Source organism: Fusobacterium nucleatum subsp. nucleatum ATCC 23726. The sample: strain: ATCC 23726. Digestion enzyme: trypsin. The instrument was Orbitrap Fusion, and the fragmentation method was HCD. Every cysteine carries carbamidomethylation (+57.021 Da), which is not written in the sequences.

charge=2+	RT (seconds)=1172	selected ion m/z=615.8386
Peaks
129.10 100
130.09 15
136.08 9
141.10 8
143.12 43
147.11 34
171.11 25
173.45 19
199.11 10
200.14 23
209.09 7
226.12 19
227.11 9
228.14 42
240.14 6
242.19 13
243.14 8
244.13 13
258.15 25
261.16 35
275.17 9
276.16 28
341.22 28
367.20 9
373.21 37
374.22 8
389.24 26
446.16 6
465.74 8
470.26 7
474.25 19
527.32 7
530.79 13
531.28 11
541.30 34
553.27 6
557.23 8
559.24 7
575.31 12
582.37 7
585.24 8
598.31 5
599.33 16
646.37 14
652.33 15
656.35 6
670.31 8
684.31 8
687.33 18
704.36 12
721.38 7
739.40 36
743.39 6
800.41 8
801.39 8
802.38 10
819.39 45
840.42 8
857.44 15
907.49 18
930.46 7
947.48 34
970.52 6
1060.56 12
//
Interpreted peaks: y1 147.11 | y2 261.16 | y5 575.31 | y6 704.36 | y7 819.39 | y8 947.48 | y8++ 474.25 | y9 1060.56 | y9++ 530.79 | b2 171.11 | b5 527.32 | b6 656.35 | b7 743.39 | b8 857.44 | b9 970.52 | y1-H2O 129.10 | y1-NH3 130.09 | y2-NH3 244.13 | y6-NH3 687.33 | y7-H2O 801.39 | y8-NH3 930.46 | y8-NH3++ 465.74 | b8-NH3 840.42 | a2 143.12 | DESN internal 446.16
First choice: GIIKDESNINK (secure, 99%)
Molecular formula: C52H91N15O19
Monoisotopic mass: 1229.6616 Da
Error: +0.9 ppm
Share of listed intensity explained: 47%
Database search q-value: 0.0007
Protein: DNA replication and repair protein RecF (recF, D5RE76)
Position in protein: 359-369
Organism: Fusobacterium nucleatum
Neutral mass: 1229.663 Da